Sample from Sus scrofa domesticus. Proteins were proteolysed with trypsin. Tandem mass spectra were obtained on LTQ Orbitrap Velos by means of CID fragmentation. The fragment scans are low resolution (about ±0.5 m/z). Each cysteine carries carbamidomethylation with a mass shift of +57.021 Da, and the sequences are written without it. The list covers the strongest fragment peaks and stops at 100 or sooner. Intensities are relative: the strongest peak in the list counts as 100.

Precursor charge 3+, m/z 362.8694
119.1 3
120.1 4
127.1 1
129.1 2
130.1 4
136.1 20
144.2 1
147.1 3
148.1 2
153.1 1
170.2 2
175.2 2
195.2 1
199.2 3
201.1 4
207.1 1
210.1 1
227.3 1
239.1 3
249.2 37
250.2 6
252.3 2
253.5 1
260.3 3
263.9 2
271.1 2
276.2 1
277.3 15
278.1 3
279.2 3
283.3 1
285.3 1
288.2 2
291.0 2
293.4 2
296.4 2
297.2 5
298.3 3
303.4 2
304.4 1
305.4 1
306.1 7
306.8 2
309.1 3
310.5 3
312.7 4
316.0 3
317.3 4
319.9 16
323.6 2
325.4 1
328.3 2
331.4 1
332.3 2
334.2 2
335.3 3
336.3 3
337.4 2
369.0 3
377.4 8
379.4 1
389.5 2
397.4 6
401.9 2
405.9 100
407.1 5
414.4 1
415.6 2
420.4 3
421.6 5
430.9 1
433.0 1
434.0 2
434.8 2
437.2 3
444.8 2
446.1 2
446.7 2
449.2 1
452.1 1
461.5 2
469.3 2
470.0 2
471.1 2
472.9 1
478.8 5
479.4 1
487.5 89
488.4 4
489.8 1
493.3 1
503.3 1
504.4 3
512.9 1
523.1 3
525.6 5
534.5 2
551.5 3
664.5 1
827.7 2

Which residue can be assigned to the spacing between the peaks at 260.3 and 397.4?
gap=137.1; residue=histidine (H); residue mass=137.1

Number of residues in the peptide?
Length: 9 residues.

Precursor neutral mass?
The expression (m/z − 1.00728) × 3 evaluates to 1085.586 Da.

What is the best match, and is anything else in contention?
{"LYGDLQHLK": "99%"}

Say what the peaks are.
imm Y: 136.1
a2: 249.2
y2: 260.3
b2: 277.3
y5^2: 319.9
y6^2: 377.4
y3: 397.4
y7^2: 405.9
y8^2: 487.5
y4: 525.6